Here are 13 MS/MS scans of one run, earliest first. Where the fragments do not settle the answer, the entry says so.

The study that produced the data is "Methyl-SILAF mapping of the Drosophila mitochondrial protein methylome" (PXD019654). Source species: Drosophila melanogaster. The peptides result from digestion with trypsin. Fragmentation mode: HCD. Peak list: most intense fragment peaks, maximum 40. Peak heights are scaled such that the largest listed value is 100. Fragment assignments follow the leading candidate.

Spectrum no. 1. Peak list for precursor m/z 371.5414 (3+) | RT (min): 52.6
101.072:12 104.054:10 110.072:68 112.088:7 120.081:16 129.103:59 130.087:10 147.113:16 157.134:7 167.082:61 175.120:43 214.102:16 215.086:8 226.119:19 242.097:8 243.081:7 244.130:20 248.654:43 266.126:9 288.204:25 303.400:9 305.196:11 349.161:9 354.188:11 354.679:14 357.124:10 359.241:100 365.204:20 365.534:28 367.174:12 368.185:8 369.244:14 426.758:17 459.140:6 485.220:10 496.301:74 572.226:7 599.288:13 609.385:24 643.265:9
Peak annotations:
175.120: y1
288.204: y2
359.241: y3
496.301: y4
248.654: y4^2+
609.385: y5
305.196: y5^2+
369.244: y6^2+
426.758: y7^2+
242.097: b2-18
243.081: b2-17
357.124: b3-18
485.220: b4-18
599.288: b5-17
368.185: b6-18^2+
101.072: a1
365.204: p-18^3+
365.534: p-17^3+
244.130: int DK
104.054: M immonium
110.072: H immonium
112.088: R-17 immonium
Candidate: QMDKIHAIR as its M+1 isotope (prob. 99%)
Mods: none
Organism: Drosophila melanogaster

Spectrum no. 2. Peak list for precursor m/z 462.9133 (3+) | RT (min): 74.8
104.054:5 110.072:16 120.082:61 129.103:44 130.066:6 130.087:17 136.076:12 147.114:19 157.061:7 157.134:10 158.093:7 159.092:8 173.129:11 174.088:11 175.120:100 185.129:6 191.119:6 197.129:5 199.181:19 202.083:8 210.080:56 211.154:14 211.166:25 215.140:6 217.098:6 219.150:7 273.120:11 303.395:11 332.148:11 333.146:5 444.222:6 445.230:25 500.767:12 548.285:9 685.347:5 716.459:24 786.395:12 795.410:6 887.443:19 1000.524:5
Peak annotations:
147.114: y1
548.285: y4
685.347: y5
786.395: y6
887.443: y7
444.222: y7^2+
1000.524: y8
500.767: y8^2+
202.083: b2
273.120: b3
129.103: y1-18
130.087: y1-17
174.088: a2
110.072: H immonium
159.092: W immonium
Candidate: NSALITTHSWQK as its M+1 isotope (prob. 99%)
Mods: none
Organism: Drosophila melanogaster

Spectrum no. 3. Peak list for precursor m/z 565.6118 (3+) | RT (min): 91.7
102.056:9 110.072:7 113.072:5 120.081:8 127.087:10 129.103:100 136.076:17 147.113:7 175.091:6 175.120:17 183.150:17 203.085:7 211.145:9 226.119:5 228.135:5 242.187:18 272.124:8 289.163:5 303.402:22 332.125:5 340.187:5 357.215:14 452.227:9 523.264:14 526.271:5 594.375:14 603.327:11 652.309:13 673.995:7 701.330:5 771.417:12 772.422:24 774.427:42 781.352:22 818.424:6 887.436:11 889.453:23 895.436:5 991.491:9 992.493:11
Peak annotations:
175.120: y1
289.163: y2
452.227: y3
523.264: y4
652.309: y5
781.352: y6
991.491: y8
203.085: b2
701.330: b7
175.091: a2
272.124: int DGV
340.187: int PIE
102.056: E immonium
136.076: Y immonium
992.493: y8 M+1
Candidate: AMVQDGVPIEEAYNR as its M+3 isotope (prob. 99%)
Mods: none
Organism: Drosophila melanogaster

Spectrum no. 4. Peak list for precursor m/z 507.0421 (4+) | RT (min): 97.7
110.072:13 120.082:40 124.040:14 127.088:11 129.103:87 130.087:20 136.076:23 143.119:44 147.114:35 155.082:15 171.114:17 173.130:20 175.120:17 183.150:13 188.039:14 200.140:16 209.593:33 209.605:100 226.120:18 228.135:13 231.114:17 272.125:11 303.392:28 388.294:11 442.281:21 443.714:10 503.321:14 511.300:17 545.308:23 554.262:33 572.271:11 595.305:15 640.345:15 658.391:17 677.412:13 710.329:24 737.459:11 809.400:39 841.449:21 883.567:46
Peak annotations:
147.114: y1
388.294: y3
503.321: y4
883.567: y8
442.281: y8^2+
677.412: y12^2+
572.271: b6
129.103: y1-18
130.087: y1-17
554.262: b6-18
272.125: int VGD
Candidate: QATVGDVNIDKPGILDLKK as its M+1 isotope (prob. 90%)
Mods: none
Organism: Drosophila melanogaster

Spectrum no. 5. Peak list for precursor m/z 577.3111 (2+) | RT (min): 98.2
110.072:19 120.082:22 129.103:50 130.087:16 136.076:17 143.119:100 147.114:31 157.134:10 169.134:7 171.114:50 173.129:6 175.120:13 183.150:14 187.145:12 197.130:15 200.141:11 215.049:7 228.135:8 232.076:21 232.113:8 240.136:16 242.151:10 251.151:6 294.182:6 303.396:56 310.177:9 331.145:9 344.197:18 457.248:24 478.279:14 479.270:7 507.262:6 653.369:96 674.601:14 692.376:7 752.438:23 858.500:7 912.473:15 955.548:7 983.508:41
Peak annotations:
147.114: y1
310.177: y2
457.248: y3
653.369: y5
752.438: y6
912.473: y7
983.508: y8
171.114: b2
242.151: b3
129.103: y1-18
130.087: y1-17
143.119: a2
169.134: int VP-28
197.130: int VP
232.076: int AC[+57.0215]
331.145: int VAC[+57.0215]
344.197: int PVF
507.262: int PVFY
120.082: F immonium
136.076: Y immonium
Candidate: AVAC[+57.0215]VPVFYK (prob. 99%)
Mods: carbamidomethylation on C4
Organism: Drosophila melanogaster

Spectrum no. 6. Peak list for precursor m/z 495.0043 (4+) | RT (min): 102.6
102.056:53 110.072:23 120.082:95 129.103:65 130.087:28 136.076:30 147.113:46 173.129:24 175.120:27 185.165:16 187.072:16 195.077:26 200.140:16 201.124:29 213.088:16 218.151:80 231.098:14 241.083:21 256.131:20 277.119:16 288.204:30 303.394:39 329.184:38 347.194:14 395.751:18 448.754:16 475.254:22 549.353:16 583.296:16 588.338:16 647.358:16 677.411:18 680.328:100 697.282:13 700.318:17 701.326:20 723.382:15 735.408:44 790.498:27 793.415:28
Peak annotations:
147.113: y1
218.151: y2
347.194: y3
680.328: y6
793.415: y7
129.103: y1-18
130.087: y1-17
200.140: y2-18
201.124: y2-17
329.184: y3-18
241.083: b2-18
102.056: a1
231.098: a2
187.072: int GE
277.119: int EF
110.072: H immonium
120.082: F immonium
136.076: Y immonium
Candidate: EELGPHYKEVLGEFEAK as its M+2 isotope (prob. 90%)
Mods: none

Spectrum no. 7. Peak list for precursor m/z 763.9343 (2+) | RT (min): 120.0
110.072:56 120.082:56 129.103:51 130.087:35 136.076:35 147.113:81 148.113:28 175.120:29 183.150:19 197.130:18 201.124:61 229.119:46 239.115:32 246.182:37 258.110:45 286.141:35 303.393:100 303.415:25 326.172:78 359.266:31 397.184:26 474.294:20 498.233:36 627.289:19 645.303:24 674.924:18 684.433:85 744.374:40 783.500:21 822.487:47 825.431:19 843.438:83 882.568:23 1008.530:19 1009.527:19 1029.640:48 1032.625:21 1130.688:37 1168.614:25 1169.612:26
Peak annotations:
147.113: y1
246.182: y2
359.266: y3
474.294: y4
684.433: y6
783.500: y7
882.568: y8
1029.640: y9
1130.688: y10
397.184: b4
498.233: b5
645.303: b6
744.374: b7
843.438: b8
1168.614: b11
129.103: y1-18
130.087: y1-17
627.289: b6-18
825.431: b8-18
197.130: int VP
201.124: int LD-28
229.119: int LD
239.115: int TH
326.172: int PLD
110.072: H immonium
120.082: F immonium
1169.612: b11 M+1
Candidate: GTTHTFVVPLDLVK (prob. 99%)
Mods: none
Organism: Drosophila melanogaster

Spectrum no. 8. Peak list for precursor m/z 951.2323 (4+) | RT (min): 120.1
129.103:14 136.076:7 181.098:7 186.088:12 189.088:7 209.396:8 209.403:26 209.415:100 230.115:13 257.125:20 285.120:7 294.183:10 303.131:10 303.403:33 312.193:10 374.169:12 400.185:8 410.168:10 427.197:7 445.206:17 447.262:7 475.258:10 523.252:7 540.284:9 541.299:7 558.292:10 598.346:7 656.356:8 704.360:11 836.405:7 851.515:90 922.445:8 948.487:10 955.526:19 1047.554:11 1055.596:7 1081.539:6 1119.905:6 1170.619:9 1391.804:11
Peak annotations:
851.515: y8
598.346: y11^2+
1391.804: y13
1081.539: y29^3+
189.088: b2
303.131: b3
374.169: b4
445.206: b5
558.292: b6
475.258: y9-17^2+
285.120: b3-18
427.197: b5-18
540.284: b6-18
230.115: int GTA
257.125: int NAA
294.183: int LPT-18
312.193: int LPT
541.299: int PVKTD
136.076: Y immonium
Candidate: STNAALPTIYIEGTAHC[+57.0215]ANMYEPVKTDPPQLVAAR as its M+2 isotope (prob. 55%)

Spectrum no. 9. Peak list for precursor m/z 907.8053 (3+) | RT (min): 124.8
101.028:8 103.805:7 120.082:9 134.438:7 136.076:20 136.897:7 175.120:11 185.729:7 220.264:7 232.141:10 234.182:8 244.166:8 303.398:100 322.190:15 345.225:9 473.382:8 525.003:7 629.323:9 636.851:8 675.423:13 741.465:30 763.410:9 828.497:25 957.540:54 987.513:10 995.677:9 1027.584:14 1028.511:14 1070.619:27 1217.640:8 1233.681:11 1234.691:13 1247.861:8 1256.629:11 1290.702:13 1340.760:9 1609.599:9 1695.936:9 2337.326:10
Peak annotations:
175.120: y1
232.141: y2
345.225: y3
741.465: y7
828.497: y8
957.540: y9
1070.619: y10
1233.681: y11
1290.702: y12
1028.511: b9
1256.629: b11
636.851: y12-18^2+
136.076: Y immonium
1234.691: y11 M+1
Candidate: RGHMYAVNVLDSSGYIESPSVILGR as its M+1 isotope (prob. 90%)
Mods: none
Organism: Drosophila melanogaster

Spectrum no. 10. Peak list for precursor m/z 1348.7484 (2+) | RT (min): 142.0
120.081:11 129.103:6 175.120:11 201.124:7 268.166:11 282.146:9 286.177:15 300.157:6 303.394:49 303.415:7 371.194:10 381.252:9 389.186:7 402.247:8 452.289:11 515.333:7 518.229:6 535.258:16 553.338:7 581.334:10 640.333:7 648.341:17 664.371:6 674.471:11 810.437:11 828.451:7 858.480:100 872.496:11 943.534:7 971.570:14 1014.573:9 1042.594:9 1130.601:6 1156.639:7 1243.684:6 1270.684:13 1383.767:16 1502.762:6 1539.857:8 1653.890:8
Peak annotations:
535.258: y4
648.341: y5
858.480: y7
971.570: y8
1270.684: y11
1383.767: y12
286.177: b3
828.451: b9
1042.594: b11
1156.639: b12
1539.857: b16
1653.890: b17
129.103: y1-18
389.186: y3-18
518.229: y4-17
268.166: b3-18
381.252: b4-18
452.289: b5-18
553.338: b6-18
810.437: b9-18
371.194: int LQE
581.334: int PLLQE
Candidate: ALTIATEAGLTNGVINNALPLLQEMK as its M+1 isotope (prob. 90%)
Mods: none
Organism: Drosophila melanogaster

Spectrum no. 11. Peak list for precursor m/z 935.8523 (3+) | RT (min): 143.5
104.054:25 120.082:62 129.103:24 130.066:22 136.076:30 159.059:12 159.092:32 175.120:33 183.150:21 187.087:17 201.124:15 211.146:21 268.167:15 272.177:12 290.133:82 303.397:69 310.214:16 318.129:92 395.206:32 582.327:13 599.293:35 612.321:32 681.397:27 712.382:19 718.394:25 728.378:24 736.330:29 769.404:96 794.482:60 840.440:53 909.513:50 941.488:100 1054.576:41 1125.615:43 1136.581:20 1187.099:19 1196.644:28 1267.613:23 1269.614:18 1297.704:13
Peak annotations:
175.120: y1
599.293: y4
712.382: y5
769.404: y6
840.440: y7
941.488: y8
1054.576: y9
1125.615: y10
1196.644: y11
1297.704: y12
582.327: b5
794.482: b7
183.150: int PL-28
211.146: int PL
268.167: int PLG
310.214: int PLV
612.321: int PLGC[+57.0215]LA
120.082: F immonium
136.076: Y immonium
Candidate: IKENPLVPLGC[+57.0215]LATTAALTAGLYNFR as its M+2 isotope (prob. 90%)
Mods: carbamidomethylation on C11
Organism: Drosophila melanogaster

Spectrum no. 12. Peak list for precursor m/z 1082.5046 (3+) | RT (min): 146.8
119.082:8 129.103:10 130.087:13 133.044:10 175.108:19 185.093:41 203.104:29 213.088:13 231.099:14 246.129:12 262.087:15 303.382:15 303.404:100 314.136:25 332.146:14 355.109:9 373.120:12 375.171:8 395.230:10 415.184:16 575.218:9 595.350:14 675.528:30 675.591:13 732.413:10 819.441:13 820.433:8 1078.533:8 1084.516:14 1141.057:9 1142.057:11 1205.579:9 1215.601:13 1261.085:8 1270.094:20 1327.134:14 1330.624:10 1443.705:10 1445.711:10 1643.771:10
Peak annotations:
395.230: y3
595.350: y5
732.413: y6
819.441: y7
1078.533: y9
1215.601: y10
1330.624: y11
1443.705: y12
1643.771: y14
1084.516: y18^2+
1141.057: y19^2+
1205.579: y20^2+
1270.094: y21^2+
203.104: b2
332.146: b3
129.103: y1-18
130.087: y1-17
1261.085: y21-18^2+
185.093: b2-18
314.136: b3-18
415.184: b4-18
575.218: b5-18
175.108: a2
213.088: int TE-18
231.099: int TE
262.087: int TC[+57.0215]
375.171: int TC[+57.0215]I
133.044: C(cam) immonium
Candidate: TTETC[+57.0215]IEELFDYVAELDHC[+57.0215]VSHSLFTK as its M+1 isotope (prob. 99%)
Mods: carbamidomethylation on C5 and carbamidomethylation on C19

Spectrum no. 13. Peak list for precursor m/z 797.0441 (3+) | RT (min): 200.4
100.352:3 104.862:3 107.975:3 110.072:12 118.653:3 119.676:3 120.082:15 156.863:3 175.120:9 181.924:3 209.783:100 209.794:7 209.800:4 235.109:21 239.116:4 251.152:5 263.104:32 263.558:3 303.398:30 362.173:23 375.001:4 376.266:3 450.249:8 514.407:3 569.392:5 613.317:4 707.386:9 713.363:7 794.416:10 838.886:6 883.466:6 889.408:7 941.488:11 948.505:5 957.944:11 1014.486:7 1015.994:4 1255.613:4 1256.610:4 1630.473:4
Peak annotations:
175.120: y1
450.249: y3
707.386: y6
794.416: y7
941.488: y8
1255.613: y11
838.886: y15^2+
889.408: y16^2+
957.944: y17^2+
1014.486: y18^2+
263.104: b2
362.173: b3
713.363: b6
883.466: b8
235.109: a2
239.116: int HT
251.152: int LH
110.072: H immonium
120.082: F immonium
1256.610: y11 M+1
Candidate: DFVLHTAVNDGQEFSGSIFQR, carrying a sodium ion in place of a proton (+21.982 Da) at an undetermined site (prob. 90%)
Organism: Drosophila melanogaster